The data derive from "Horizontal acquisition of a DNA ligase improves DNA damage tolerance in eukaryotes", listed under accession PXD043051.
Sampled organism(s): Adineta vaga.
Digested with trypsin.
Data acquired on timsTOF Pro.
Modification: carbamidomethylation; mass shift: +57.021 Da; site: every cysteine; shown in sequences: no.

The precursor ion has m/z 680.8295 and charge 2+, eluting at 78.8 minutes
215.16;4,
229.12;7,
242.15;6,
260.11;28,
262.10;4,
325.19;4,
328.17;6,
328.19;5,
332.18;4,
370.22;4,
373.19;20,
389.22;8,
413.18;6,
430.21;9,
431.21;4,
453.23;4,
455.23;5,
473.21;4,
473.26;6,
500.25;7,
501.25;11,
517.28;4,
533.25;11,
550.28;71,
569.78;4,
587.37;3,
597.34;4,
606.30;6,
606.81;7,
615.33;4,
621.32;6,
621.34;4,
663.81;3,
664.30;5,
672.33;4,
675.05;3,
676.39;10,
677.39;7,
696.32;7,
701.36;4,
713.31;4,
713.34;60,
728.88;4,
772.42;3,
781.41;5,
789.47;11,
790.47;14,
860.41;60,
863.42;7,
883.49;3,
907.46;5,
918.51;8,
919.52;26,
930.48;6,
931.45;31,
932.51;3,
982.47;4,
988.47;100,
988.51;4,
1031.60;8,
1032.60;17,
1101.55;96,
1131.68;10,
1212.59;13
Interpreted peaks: y3 = 453.23, y4 = 550.28, y5 = 713.34, y6 = 860.41, y7 = 931.45, y8 = 988.47, y9 = 1101.55, b2 = 260.11, b3 = 373.19, b4 = 430.21, b5 = 501.25, y4-NH3 = 533.25, y5-NH3 = 696.32, y10-NH3 = 1212.59, b4-NH3 = 413.18, a5 = 473.26, internal QL = 242.15, internal LGAF = 389.22
Interpretation: MQLGAFYPFMR
Confidence: confident, 99%
Mods: none
Molecular formula: C64H93N15O14S2
Calculated mass: 1359.6468 Da
Error: -1.7 ppm
Intensity explained: 66%
Cleavages seen: 7 of 10
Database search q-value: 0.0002
Order not shown by the fragments: M1-Q2, F9-R11